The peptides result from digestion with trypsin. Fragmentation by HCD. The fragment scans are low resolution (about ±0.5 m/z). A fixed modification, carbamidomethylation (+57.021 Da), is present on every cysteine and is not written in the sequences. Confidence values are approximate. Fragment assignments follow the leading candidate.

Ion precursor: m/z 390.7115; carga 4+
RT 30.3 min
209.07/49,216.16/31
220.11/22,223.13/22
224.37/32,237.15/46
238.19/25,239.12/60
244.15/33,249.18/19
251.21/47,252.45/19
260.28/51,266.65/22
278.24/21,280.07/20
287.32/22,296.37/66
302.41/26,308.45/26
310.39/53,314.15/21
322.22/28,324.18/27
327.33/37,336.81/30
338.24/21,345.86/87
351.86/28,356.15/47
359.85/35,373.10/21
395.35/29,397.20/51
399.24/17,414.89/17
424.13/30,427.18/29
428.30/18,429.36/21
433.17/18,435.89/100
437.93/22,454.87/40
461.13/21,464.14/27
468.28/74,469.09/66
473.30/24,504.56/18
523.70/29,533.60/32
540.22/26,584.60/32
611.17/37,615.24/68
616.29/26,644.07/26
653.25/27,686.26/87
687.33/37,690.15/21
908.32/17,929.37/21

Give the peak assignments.
m/z 260.28: y2
m/z 397.20: y3
m/z 435.89: y11 3+
m/z 437.93: b8 2+
m/z 468.28: y4
m/z 473.30: b9 2+
m/z 533.60: y9 2+
m/z 584.60: y10 2+
m/z 615.24: y5
m/z 616.29: y5 isotope
m/z 653.25: y11 2+
m/z 686.26: y6
m/z 687.33: y6 isotope
m/z 929.37: y8

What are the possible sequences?
1. GVVHTHGWAFAHLK: very high, 99%